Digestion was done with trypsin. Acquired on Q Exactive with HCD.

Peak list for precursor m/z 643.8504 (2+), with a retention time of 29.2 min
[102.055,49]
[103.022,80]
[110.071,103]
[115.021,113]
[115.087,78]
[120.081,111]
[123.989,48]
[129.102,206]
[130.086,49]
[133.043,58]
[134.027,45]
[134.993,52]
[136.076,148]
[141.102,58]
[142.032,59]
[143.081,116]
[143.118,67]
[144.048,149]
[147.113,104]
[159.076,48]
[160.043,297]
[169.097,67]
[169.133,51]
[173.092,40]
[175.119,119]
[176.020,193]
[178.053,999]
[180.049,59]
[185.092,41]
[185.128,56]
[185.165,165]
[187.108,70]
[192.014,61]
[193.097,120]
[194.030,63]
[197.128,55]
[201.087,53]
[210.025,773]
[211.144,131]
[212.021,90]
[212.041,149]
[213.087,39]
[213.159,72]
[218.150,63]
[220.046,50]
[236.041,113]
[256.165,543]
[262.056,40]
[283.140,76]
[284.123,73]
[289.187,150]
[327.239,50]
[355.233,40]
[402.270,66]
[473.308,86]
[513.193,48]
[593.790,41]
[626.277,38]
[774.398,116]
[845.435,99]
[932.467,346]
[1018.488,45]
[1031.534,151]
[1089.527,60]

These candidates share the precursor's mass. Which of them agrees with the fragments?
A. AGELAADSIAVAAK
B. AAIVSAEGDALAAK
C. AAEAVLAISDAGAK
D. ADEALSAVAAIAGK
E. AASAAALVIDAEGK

B fits best. The b and y ions that match come to 3 for A, 12 for B, 3 for C, 1 for D and 2 for E.

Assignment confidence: 0.99
Labelled peaks: 102.055: imm. E; 115.087: a2+; 129.102: y1-H2O+; 130.086: y1-NH3+; 143.081: b2+; 147.113: y1+; 218.150: y2+; 256.165: b3+; 289.187: y3+; 327.239: a4+; 355.233: b4+; 402.270: y4+; 473.308: y5+; 774.398: y8+; 845.435: y9+; 932.467: y10+; 1031.534: y11+